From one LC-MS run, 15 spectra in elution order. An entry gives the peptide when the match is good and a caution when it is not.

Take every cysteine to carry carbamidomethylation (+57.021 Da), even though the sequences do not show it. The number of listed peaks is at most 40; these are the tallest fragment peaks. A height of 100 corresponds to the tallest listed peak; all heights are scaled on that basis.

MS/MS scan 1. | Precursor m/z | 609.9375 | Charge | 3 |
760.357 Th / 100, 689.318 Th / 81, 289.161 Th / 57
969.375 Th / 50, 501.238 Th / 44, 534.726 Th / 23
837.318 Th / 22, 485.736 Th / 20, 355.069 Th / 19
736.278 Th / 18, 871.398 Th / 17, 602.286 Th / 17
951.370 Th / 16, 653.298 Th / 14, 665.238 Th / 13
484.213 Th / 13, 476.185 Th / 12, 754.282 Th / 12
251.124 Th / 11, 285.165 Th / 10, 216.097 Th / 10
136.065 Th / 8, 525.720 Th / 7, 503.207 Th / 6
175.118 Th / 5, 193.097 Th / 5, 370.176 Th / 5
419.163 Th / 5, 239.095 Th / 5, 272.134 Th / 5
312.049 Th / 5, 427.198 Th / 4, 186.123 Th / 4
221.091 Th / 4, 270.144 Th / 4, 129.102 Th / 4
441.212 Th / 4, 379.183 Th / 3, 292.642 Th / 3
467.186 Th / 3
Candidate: RQS[+79.9663]SGSATNVASTPDNR
Posterior probability: 50%
Runners-up: RQSS[+79.9663]GSATNVASTPDNR, 45%
Ion assignments (best match): 175.118 (y1) | 216.097 (TN internal) | 251.124 (y4++) | 272.134 (y2-NH3) | 285.165 (b2) | 289.161 (y2) | 292.642 (y5-H2O++) | 379.183 (b8-H3PO4++) | 419.163 (b8-H2O++) | 476.185 (b9-H2O++) | 484.213 (y4-NH3) | 485.736 (b10-H3PO4++) | 501.238 (y4) | 525.720 (b10-H2O++) | 534.726 (b10++) | 602.286 (y5) | 665.238 (b6-H2O) | 689.318 (y6) | 736.278 (b7-H2O) | 754.282 (b7) | 760.357 (y7) | 837.318 (b8-H2O) | 871.398 (b9-H3PO4) | 951.370 (b9-H2O) | 969.375 (b9)

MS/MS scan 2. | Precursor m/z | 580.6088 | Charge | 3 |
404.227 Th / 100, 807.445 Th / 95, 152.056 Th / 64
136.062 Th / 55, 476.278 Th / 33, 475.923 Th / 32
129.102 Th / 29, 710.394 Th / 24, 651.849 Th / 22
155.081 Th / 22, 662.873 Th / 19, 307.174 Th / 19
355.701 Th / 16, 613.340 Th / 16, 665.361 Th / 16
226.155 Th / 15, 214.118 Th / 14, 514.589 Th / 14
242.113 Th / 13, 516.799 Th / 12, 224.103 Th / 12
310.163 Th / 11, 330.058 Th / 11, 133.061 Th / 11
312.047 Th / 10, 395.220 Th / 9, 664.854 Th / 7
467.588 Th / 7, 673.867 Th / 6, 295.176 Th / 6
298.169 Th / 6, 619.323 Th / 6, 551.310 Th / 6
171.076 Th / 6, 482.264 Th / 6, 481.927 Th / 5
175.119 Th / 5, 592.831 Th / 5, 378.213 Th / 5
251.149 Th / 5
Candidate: [-17.0265]-QSPGSTS[+79.9663]PKPPHTLSR
Posterior probability: 95%
Modified residues: cyclisation to pyroglutamate on the N-terminus and phosphorylation on S7; Molecular formula: C71H115N22O27P
Ion assignments: 155.081 (PG internal) | 171.076 (a2) | 175.119 (y1) | 224.103 (SPG-H2O internal) | 226.155 (PK internal) | 242.113 (SPG internal) | 298.169 (y5-H2O++) | 307.174 (y5++) | 355.701 (y6++) | 395.220 (y7-H2O++) | 404.227 (y7++) | 476.278 (y4) | 514.589 (y14+++) | 516.799 (y9++) | 551.310 (y10-H3PO4++) | 613.340 (y5) | 673.867 (y13-H3PO4++) | 710.394 (y6) | 807.445 (y7)

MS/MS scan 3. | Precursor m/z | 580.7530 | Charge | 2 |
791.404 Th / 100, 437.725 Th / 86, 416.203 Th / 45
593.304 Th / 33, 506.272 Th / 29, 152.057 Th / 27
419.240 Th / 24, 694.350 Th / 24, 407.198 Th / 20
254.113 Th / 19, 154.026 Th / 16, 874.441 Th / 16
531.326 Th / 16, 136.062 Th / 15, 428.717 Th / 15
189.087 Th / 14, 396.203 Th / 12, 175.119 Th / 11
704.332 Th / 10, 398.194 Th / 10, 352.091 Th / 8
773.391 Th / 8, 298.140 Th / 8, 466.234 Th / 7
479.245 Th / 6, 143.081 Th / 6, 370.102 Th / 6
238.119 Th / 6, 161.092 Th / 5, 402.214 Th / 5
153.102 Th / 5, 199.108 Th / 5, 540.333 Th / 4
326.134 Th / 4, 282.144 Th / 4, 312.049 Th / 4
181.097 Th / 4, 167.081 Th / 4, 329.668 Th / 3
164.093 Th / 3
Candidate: STT[+79.9663]PTSSPFR
Posterior probability: 99%
Modified residues: phosphorylation on T3; Molecular formula: C46H74N13O20P
Ion assignments: 161.092 (a2) | 175.119 (y1) | 181.097 (PT-H2O internal) | 189.087 (b2) | 199.108 (PT internal) | 352.091 (b3-H2O) | 370.102 (b3) | 396.203 (y7++) | 402.214 (y3-NH3) | 419.240 (y3) | 437.725 (y8-H3PO4++) | 506.272 (y4) | 593.304 (y5) | 694.350 (y6) | 773.391 (y7-H2O) | 791.404 (y7) | 874.441 (y8-H3PO4)

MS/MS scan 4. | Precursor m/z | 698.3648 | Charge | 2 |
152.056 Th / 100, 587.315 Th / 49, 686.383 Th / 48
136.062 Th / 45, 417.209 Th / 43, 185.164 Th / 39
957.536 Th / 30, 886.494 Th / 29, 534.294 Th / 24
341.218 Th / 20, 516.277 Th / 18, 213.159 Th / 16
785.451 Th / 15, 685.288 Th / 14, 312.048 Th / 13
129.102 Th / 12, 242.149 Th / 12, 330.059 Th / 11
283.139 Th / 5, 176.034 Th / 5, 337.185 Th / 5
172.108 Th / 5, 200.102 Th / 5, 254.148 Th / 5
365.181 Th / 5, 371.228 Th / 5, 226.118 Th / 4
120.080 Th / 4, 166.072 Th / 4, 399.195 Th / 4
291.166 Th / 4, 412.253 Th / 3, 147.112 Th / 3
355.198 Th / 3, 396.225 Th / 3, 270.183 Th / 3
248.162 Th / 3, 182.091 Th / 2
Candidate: VLQATVVAVGS[+79.9663]GSK
Posterior probability: 95%
Modified residues: phosphorylation on S11; Molecular formula: C57H103N16O22P
Ion assignments: 129.102 (y1-H2O) | 147.112 (y1) | 172.108 (QA-CO internal) | 185.164 (a2) | 200.102 (QA internal) | 213.159 (b2) | 242.149 (LQ internal) | 291.166 (y3) | 341.218 (b3) | 371.228 (ATVV internal) | 412.253 (b4) | 417.209 (y5-H3PO4) | 516.277 (y6-H3PO4) | 587.315 (y7-H3PO4) | 685.288 (y7) | 686.383 (y8-H3PO4) | 785.451 (y9-H3PO4) | 886.494 (y10-H3PO4) | 957.536 (y11-H3PO4)

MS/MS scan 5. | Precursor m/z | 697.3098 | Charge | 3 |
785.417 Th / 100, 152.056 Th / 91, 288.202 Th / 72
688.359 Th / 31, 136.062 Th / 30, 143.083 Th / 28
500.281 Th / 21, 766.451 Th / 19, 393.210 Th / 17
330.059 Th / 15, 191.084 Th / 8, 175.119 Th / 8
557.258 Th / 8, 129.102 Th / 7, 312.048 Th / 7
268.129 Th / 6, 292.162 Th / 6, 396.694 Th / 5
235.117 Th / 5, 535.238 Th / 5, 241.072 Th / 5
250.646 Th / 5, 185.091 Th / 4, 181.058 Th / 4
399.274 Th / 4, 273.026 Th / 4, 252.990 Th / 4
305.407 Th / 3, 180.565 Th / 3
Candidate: GLPHWNSQS[+79.9663]SMPSTPDLR
Posterior probability: 45%
Runners-up: GLPHWNSQSS[+79.9663]MPSTPDLR, 35%; GLPHWNS[+79.9663]QSSMPSTPDLR, 10%
Ion assignments (best match): 175.119 (y1) | 185.091 (PS internal) | 235.117 (PH internal) | 250.646 (y4++) | 288.202 (y2) | 292.162 (y5-H2O++) | 393.210 (y7++) | 396.694 (b7++) | 500.281 (y4) | 535.238 (PHWN internal) | 688.359 (y6) | 785.417 (y7)

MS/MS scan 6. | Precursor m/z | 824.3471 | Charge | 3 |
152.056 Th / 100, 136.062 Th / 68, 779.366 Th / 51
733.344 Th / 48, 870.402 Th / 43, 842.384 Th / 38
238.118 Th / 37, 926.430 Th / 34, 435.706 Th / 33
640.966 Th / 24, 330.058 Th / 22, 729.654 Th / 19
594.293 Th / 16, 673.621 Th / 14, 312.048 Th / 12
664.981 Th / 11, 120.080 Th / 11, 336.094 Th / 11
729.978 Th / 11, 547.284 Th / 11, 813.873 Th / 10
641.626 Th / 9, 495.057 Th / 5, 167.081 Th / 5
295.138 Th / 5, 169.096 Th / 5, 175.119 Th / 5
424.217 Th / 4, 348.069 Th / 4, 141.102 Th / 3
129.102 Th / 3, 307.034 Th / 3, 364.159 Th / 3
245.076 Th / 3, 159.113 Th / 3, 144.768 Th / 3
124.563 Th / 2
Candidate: VS[+79.9663]PASPAGS[+79.9663]PSADFAVHGESLGDR
Posterior probability: 60%
Runners-up: VSPAS[+79.9663]PAGS[+79.9663]PSADFAVHGESLGDR, 25%
Ion assignments (best match): 120.080 (imm. F) | 169.096 (b2-H3PO4) | 175.119 (y1) | 336.094 (S[+79.9663]PA internal) | 424.217 (b5-H3PO4) | 435.706 (y8++) | 547.284 (y5) | 594.293 (y11++) | 733.344 (y7) | 779.366 (y15++) | 813.873 (y16-H3PO4++) | 842.384 (y17-H3PO4++) | 870.402 (y8) | 926.430 (y19-H3PO4++)

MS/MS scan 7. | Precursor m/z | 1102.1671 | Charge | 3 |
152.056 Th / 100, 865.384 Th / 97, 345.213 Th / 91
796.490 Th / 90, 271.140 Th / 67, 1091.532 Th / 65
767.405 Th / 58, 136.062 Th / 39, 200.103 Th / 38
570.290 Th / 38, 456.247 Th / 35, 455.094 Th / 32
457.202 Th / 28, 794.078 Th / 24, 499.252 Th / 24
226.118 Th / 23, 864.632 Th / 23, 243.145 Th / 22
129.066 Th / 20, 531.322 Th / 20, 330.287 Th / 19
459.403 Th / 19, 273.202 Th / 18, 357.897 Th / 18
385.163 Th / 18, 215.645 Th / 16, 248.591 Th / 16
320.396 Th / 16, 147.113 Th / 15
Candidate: GAAAADLLSSS[+79.9663]PESQHGGTQS[+79.9663]PGGGQPLLQPTK
Posterior probability: 30%
Runners-up: GAAAADLLS[+79.9663]SSPESQHGGTQS[+79.9663]PGGGQPLLQPTK, 10%; GAAAADLLSS[+79.9663]SPESQHGGTQS[+79.9663]PGGGQPLLQPTK, 10%; GAAAADLLSSSPES[+79.9663]QHGGTQS[+79.9663]PGGGQPLLQPTK, 5%; something unlisted, 45%
Ion assignments (best match): 129.066 (b2) | 147.113 (y1) | 200.103 (b3) | 243.145 (a4) | 271.140 (b4) | 345.213 (y3) | 456.247 (y4-NH3) | 457.202 (b6) | 570.290 (b7) | 796.490 (y7)

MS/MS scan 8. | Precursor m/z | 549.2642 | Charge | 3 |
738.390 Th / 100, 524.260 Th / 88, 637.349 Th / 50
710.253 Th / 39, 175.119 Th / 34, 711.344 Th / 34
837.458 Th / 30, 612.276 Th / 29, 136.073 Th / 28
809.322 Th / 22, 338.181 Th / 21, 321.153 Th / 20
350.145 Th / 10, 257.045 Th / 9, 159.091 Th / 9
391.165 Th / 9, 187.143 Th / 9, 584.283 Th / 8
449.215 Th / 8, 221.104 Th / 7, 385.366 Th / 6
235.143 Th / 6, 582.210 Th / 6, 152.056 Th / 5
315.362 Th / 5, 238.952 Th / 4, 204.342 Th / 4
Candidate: VYT[+79.9663]HEVVTLWYR
Posterior probability: 99%
Modified residues: phosphorylation on T3; Molecular formula: C75H109N18O22P
Ion assignments: 136.073 (imm. Y) | 159.091 (imm. W) | 175.119 (y1) | 235.143 (a2) | 321.153 (y2-NH3) | 338.181 (y2) | 524.260 (y3) | 612.276 (b5-H3PO4) | 637.349 (y4) | 710.253 (b5) | 711.344 (b6-H3PO4) | 738.390 (y5) | 809.322 (b6) | 837.458 (y6)

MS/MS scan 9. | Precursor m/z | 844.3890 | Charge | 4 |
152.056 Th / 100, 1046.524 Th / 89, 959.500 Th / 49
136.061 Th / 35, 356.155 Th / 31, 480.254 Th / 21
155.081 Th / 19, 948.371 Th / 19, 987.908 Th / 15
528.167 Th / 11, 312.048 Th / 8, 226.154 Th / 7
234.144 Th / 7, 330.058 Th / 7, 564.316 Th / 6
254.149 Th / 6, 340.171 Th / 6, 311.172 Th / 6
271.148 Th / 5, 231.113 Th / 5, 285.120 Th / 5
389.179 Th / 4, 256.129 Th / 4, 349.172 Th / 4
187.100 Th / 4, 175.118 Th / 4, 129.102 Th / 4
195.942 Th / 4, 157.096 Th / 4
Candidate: RNS[+79.9663]PMAQT[+79.9663]PPCHLPNIPGVTSPGTLIEDSK
Posterior probability: 90%
Modified residues: phosphorylation on S3 and phosphorylation on T8; Molecular formula: C137H226N40O51P2S2
Ion assignments: 129.102 (y1-H2O) | 155.081 (PG internal) | 157.096 (GV internal) | 234.144 (y2) | 254.149 (PGV internal) | 256.129 (PGT internal) | 271.148 (b2) | 340.171 (b3-H3PO4) | 349.172 (y3) | 480.254 (y9++) | 948.371 (b8-H3PO4) | 959.500 (y9) | 987.908 (b16++) | 1046.524 (y10)

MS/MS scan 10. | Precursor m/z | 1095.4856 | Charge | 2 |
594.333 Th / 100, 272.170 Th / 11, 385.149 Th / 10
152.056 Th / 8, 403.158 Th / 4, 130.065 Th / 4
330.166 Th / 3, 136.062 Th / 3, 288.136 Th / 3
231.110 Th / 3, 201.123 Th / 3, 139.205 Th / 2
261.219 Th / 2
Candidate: EWSLESSPAQNWT[+79.9663]PPQPR
Posterior probability: 25%
Runners-up: EWSLESS[+79.9663]PAQNWTPPQPR, 25%; EWSLES[+79.9663]SPAQNWTPPQPR, 5%; something unlisted, 45%
Ion assignments (best match): 201.123 (SL internal) | 272.170 (y2) | 288.136 (a2) | 330.166 (SLE internal) | 385.149 (b3-H2O) | 403.158 (b3) | 594.333 (y5)

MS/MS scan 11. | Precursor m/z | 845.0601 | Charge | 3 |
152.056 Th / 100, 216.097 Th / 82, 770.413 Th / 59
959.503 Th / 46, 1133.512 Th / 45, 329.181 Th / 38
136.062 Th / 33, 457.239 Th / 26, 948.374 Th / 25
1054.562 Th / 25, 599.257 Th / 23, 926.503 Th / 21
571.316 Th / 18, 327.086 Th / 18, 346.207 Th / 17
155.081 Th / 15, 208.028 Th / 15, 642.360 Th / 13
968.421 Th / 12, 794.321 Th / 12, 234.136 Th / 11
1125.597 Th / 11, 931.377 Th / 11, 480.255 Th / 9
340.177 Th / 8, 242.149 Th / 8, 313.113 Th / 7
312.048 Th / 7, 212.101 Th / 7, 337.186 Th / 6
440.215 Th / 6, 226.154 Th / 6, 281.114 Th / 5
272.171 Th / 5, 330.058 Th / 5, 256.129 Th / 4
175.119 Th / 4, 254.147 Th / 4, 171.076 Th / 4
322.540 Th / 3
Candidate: HS[+79.9663]YPPALGS[+79.9663]PGALAGAGVGAAGPLER
Posterior probability: 60%
Runners-up: HSY[+79.9663]PPALGS[+79.9663]PGALAGAGVGAAGPLER, 15%; HS[+79.9663]Y[+79.9663]PPALGSPGALAGAGVGAAGPLER, 10%
Ion assignments (best match): 175.119 (y1) | 242.149 (ALG internal) | 571.316 (y5) | 599.257 (b12-H3PO4++) | 642.360 (y6) | 770.413 (y8) | 926.503 (y10) | 1054.562 (y12) | 1125.597 (y13)

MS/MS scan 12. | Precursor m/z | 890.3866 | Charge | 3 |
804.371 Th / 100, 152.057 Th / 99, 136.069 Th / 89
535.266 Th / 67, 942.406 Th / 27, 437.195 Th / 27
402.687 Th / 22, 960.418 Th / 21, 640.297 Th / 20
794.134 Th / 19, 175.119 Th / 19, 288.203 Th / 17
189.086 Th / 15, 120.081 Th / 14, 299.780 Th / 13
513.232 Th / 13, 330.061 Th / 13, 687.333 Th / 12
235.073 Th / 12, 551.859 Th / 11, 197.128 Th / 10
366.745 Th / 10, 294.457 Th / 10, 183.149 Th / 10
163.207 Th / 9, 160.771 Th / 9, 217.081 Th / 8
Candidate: SESGGLGVSM[+15.9949]VEYVLSSS[+79.9663]PGDSCLR
Posterior probability: 75%
Runners-up: SESGGLGVSM[+15.9949]VEYVLSS[+79.9663]SPGDSCLR, 10%; something unlisted, 15%
Ion assignments (best match): 175.119 (y1) | 189.086 (a2) | 217.081 (b2) | 235.073 (SM[+15.9949] internal) | 288.203 (y2) | 402.687 (y7++) | 437.195 (y8-H3PO4++) | 513.232 (b6-H2O) | 535.266 (y4) | 687.333 (b8) | 804.371 (y7) | 960.418 (y9-H3PO4)

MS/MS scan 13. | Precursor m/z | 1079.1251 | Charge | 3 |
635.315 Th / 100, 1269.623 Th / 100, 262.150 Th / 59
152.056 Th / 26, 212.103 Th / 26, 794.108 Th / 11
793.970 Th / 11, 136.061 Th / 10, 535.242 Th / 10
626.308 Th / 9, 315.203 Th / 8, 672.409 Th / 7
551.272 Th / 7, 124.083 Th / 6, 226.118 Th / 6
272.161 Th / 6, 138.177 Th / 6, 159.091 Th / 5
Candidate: AS[+79.9663]ALLFS[+79.9663]SDEEDQWNIPASQTHLASDSR
Posterior probability: 25%
Runners-up: AS[+79.9663]ALLFSS[+79.9663]DEEDQWNIPASQTHLASDSR, 20%; ASALLFS[+79.9663]S[+79.9663]DEEDQWNIPASQTHLASDSR, 15%; something unlisted, 40%
Ion assignments (best match): 159.091 (imm. W) | 212.103 (b3-H3PO4) | 262.150 (y2) | 272.161 (LAS internal) | 535.242 (y5) | 551.272 (y10++) | 626.308 (y12-H2O++) | 635.315 (y12++) | 1269.623 (y12)

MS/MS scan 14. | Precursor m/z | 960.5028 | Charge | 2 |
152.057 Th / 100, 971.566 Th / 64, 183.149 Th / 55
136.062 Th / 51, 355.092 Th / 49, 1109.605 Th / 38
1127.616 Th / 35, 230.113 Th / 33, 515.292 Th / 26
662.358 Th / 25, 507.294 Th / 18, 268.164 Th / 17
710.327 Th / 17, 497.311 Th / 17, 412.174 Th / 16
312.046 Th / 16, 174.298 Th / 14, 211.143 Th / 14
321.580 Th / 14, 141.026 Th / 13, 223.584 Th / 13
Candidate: GLPLGSAVSS[+79.9663]PVLFSPVGR
Posterior probability: 60%
Runners-up: GLPLGSAVS[+79.9663]SPVLFSPVGR, 30%
Ion assignments (best match): 268.164 (b3) | 507.294 (b6-H2O) | 515.292 (y5) | 662.358 (y6) | 971.566 (y9) | 1127.616 (y11-H3PO4)

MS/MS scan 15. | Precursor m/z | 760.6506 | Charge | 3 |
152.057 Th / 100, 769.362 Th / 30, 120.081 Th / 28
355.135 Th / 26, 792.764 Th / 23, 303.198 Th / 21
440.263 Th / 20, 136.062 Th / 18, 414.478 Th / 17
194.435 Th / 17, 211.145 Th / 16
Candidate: unknown

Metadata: Organism: Homo sapiens. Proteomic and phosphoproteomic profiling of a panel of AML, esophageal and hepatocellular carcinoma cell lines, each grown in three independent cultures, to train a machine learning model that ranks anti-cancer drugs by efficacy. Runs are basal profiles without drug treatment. Sample conditions: material: cancer cell line. The enzyme used for digestion was trypsin. Acquisition instrument: Q Exactive Plus.